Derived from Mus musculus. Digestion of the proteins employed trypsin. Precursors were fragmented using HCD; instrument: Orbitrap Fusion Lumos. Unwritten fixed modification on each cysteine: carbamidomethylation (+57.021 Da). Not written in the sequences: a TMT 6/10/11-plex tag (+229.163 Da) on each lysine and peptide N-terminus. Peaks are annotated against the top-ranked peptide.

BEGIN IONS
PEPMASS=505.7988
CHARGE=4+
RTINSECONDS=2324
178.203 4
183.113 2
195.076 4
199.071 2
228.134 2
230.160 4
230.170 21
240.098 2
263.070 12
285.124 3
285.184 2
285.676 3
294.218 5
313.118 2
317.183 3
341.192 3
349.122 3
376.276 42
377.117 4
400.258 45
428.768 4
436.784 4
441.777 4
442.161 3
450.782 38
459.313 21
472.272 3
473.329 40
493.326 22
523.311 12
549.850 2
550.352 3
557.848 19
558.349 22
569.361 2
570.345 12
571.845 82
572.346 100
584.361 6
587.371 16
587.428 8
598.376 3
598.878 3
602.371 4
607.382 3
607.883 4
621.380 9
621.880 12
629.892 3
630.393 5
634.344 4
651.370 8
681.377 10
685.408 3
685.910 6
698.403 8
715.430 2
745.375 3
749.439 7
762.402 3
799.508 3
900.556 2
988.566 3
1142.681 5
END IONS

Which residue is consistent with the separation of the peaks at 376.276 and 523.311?
The separation is 147.035, consistent with methionine (M) with oxidation at residue mass 147.035.

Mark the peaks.
230.170: cleaved tag, 294.218: b1(2+), 376.276: y1, 400.258: b3(2+), 441.777: b4-H2O(2+), 450.782: b4(2+), 459.313: y2-CH4SO, 523.311: y2, 571.845: b6(2+), 572.346: b6(2+) 13C, 587.371: y3-CH4SO, 587.428: b1, 621.380: b7(2+), 621.880: b7(2+) 13C, 634.344: y3-NH3, 651.370: y3, 685.408: b8(2+), 715.430: y4-CH4SO, 749.439: b9(2+), 762.402: y4-NH3, 799.508: b3, 900.556: b4, 1142.681: b6

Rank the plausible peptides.
KPDTIEVQQM[+15.9949]K
Certainty: 99%

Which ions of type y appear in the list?
y1, y2 and y3.

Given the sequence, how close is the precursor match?
Theoretical m/z 505.7984; mass error +0.9 ppm.